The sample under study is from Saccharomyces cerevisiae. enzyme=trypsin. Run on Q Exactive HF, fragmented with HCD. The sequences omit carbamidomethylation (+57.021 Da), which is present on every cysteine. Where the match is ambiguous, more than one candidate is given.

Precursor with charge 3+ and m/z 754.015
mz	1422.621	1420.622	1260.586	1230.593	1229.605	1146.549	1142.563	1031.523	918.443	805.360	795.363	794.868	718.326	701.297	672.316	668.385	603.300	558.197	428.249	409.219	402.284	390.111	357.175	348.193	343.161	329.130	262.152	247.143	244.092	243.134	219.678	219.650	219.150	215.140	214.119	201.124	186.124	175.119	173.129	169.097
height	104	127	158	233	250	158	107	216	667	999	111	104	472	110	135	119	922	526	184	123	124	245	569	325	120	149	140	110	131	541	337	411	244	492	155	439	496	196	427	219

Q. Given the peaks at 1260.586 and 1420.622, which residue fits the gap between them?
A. The two peaks differ by 160.036; this matches cysteine (C) with carbamidomethylation, residue mass 160.031.

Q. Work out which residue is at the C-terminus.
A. Arginine, i.e. R.

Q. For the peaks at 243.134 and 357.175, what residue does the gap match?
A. Between the peaks lies a gap of 114.041, matching asparagine (N), for which the residue mass is 114.043.

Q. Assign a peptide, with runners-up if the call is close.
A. LENVTDPACNDIISN(deam)GHFSR
Estimated confidence: 0.99

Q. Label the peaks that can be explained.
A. 169.097 [internal PA], 173.129 [internal VT-CO], 175.119 [y_1], 186.124 [internal NV-CO], 201.124 [internal VT], 214.119 [internal NV], 215.140 [a_2], 243.134 [b_2], 244.092 [internal EN], 262.152 [y_2], 329.130 [internal PAC], 343.161 [internal ENV], 357.175 [b_3], 390.111 [internal CND], 409.219 [y_3], 558.197 [internal PACND], 603.300 [y_5], 672.316 [b_6], 701.297 [y_6-NH3], 718.326 [y_6], 794.868 [y_14^2], 795.363 [y_14^2 13C], 805.360 [y_7], 918.443 [y_8], 1031.523 [y_9], 1146.549 [y_10], 1260.586 [y_11], 1420.622 [y_12]

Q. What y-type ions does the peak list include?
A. y1, y2, y3, y5, y6, y7, y8, y9, y10, y11, y12 and y14.

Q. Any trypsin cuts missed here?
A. The peptide contains none.